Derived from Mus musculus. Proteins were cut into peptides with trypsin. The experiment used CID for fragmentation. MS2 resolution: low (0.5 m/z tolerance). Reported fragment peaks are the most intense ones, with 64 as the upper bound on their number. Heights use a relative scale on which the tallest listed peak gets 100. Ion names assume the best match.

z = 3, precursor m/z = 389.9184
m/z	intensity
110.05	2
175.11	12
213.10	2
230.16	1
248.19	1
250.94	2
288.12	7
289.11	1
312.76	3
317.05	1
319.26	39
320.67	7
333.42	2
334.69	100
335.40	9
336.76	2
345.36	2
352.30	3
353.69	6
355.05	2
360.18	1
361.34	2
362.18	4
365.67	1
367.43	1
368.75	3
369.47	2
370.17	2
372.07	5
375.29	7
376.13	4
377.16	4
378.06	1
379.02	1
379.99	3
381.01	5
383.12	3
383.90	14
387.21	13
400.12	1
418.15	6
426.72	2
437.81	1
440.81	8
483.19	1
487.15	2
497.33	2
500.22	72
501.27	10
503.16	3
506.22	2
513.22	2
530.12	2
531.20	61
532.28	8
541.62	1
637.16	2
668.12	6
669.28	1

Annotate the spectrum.
y1 (175.11), y2 (288.12), y5^2 (319.26), b2 (418.15), b3 (531.20), b6^2 (440.81), b3-H2O (513.22), parent-H2O^3 (383.90), b3 M+1 (532.28)

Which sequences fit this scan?
#1 (tmt)-STLIVHLR: 95%

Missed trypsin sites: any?
It has none.

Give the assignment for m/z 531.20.
The signal at m/z 531.20 is annotated b3: the first 3 residues (STL), charge 1+.

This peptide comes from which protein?
Zinc finger protein 334 (Zfp334, A2A4U6), residues 249 to 256.

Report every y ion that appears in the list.
y1, y2 and y5.